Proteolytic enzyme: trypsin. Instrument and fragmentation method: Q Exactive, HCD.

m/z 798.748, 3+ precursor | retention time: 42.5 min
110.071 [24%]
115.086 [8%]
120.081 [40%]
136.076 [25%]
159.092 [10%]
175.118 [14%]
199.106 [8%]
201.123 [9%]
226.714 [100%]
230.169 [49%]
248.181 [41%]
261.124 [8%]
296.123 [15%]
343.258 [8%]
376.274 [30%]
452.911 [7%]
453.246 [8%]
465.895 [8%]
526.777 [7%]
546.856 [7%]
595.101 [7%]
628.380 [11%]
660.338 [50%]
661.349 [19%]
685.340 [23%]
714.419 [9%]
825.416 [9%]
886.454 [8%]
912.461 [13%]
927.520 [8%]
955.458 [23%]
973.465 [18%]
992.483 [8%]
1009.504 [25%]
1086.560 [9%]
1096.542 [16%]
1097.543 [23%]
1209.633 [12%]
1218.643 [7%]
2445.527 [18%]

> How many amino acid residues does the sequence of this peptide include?
Residue count: 20.

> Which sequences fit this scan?
[TMT6plex]-ETAEPESIVISPSGEFFGIR
Confidence: 0.99

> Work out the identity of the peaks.
120.081 -> imm F, 175.118 -> y(1), 230.169 -> whole tag, 660.338 -> b(4), 661.349 -> b(4) iso1, 825.416 -> y(7), 886.454 -> b(6), 912.461 -> y(8), 955.458 -> b(7)-H2O, 973.465 -> b(7), 992.483 -> y(9)-NH3, 1009.504 -> y(9), 1086.560 -> b(8), 1096.542 -> y(10), 1209.633 -> y(11)

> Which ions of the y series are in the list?
y1, y7, y8, y9, y10 and y11.